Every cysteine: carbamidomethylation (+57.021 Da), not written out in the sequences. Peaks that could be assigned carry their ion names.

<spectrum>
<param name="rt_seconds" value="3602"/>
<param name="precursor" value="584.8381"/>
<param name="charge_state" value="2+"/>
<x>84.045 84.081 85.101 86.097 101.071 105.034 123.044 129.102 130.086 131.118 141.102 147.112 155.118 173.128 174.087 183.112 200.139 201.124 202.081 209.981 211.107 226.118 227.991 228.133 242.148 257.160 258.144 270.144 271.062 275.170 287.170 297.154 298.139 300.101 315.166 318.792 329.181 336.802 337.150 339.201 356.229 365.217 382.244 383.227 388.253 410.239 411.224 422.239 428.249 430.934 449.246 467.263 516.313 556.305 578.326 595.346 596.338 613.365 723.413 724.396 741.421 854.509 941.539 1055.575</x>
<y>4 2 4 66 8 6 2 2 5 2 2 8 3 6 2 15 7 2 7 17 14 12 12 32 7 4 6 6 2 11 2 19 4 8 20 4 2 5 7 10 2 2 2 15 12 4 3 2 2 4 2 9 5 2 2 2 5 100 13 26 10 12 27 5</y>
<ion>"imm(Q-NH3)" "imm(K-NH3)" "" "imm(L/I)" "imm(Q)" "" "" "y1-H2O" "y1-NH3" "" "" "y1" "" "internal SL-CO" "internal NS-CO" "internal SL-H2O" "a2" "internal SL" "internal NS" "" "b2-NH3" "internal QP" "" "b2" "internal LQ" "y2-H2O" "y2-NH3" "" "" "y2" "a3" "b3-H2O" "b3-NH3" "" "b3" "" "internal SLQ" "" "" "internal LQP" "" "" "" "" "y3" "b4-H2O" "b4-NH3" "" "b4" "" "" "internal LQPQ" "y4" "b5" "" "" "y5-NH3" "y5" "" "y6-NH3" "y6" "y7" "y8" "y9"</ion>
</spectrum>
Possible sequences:
- LNSLQPQIQK [0.99]
Modifications: none; Elemental formula: C51H89N15O16; Precursor error: +0.4 ppm; Share of listed intensity explained: 80%; Bonds covered: 9 of 9; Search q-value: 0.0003; Residues whose order the peaks leave open: none

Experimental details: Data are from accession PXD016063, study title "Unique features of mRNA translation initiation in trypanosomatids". The study's record names Leishmania tarentolae and Trypanosoma cruzi strain CL Brener. The proteins underwent trypsin digestion. Instrument for these spectra: Q Exactive.